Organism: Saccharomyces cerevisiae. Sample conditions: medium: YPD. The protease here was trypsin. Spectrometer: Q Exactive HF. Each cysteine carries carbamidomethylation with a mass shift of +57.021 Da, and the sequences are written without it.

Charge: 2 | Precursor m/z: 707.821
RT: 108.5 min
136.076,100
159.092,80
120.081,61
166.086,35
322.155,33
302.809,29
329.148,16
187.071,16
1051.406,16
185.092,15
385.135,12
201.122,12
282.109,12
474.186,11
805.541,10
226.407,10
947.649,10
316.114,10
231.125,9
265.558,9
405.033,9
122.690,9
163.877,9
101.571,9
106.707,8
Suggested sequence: DAESAISIDPSYF
How sure: strong, 90%
Modified residues: none
Elemental formula: C63H91N13O24
Bonds covered: 5 of 12
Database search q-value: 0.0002
Precursor neutral mass: 1413.627 Da
Specificity: one end was not made by the enzyme
Fragment annotation: [(120.08, "imm. F"), (136.08, "imm. Y"), (166.09, "y1+"), (185.09, "internal PS"), (187.07, "b2+"), (201.12, "internal IS"), (316.11, "b3+"), (329.15, "y2+"), (385.14, "b4-H2O+"), (474.19, "b5+")]